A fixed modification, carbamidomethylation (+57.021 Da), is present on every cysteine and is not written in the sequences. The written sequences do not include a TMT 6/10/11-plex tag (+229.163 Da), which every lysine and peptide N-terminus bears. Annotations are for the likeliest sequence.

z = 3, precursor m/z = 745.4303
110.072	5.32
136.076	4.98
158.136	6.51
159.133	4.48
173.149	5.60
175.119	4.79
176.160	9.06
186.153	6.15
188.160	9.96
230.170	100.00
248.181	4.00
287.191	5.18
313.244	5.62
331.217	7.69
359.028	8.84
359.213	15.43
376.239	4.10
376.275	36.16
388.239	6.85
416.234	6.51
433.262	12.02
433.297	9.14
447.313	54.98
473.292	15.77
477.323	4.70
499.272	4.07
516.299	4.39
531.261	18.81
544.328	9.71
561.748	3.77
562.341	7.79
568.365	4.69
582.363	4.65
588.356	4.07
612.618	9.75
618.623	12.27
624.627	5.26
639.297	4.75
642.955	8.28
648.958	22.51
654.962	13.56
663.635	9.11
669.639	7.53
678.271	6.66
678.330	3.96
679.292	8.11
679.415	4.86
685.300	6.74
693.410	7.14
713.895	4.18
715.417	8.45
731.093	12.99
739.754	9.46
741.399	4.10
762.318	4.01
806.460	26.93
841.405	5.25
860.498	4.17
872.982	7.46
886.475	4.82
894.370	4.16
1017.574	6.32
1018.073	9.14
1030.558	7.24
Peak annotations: [(230.170, "tag ion"), (331.217, "a1"), (359.213, "b1"), (376.275, "y1"), (447.313, "y2"), (499.272, "b2-NH3"), (516.299, "b2"), (544.328, "y3-H2O"), (562.341, "y3"), (582.363, "y6 2+"), (739.754, "precursor-NH3 3+"), (741.399, "b4-NH3"), (806.460, "y5")]
Candidate: ER(+0.98)IEAQNKPFDAK
Conf.: 85%
Mods: citrullination on R2; Calculated mass: 2233.2675 Da; Backbone bonds with an ion: 7 of 12; Observed mass: 2233.269 Da

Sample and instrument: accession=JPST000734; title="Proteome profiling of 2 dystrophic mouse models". The sample was taken from Mus musculus. Sample details: strain: C57BL/6 background; material: tibialis anterior muscle; health: mixed: healthy and Duchenne muscular dystrophy models; multiplexed genotypes: wild type, mdx, mdx52 (3 mice each); fraction: IEF fraction 57. Protease: trypsin. Instrument = Q Exactive; fragmentation = HCD.